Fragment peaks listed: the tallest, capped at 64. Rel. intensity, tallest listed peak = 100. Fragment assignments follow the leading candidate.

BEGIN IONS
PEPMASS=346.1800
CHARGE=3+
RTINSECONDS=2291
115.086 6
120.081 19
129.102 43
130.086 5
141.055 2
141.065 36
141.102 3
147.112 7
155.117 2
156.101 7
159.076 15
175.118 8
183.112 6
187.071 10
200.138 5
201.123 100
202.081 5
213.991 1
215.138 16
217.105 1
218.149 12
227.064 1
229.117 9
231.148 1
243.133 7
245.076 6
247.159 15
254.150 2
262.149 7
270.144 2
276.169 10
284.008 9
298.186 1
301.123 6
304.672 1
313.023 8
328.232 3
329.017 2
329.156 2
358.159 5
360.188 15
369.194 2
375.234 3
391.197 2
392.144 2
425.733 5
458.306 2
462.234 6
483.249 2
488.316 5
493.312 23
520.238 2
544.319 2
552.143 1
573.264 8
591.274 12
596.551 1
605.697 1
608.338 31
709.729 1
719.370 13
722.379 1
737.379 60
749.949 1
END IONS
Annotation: 147.112 -> y1 +K | 218.149 -> y2 +A | 493.312 -> y4 +FK | 247.159 -> y4(2+) | 608.338 -> y5 +D | 304.672 -> y5(2+) | 737.379 -> y6 +E | 369.194 -> y6(2+) | 425.733 -> y7(2+) +I | 483.249 -> y8(2+) +D | 187.071 -> b2 +AD | 129.102 -> y1-H2O | 130.086 -> y1-NH3 | 200.138 -> y2-H2O | 201.123 -> y2-NH3 | 328.232 -> y3-H2O | 719.370 -> y6-H2O | 360.188 -> y6-H2O(2+) | 159.076 -> a2 | 215.138 -> internal-IE-CO | 227.064 -> internal-ED-H2O | 229.117 -> internal-DI | 243.133 -> internal-IE | 245.076 -> internal-ED | 276.169 -> internal-FK | 358.159 -> internal-DIE | 391.197 -> internal-DFK | 392.144 -> internal-EDF | 462.234 -> internal-DFKA | 520.238 -> internal-EDFK | 120.081 -> immonium F
Putative peptide: ADIEDFKAK
Certainty: very high, 99%
Mods: none
Calculated mass: 1035.5237 Da
Precursor error: -5.3 ppm
Bonds covered: 7 of 8
From protein: Endoplasmic reticulum chaperone BiP (HSPA5, P11021)
Location: 611-619

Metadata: The sample comes from Homo sapiens. Ion dissociation was performed by HCD.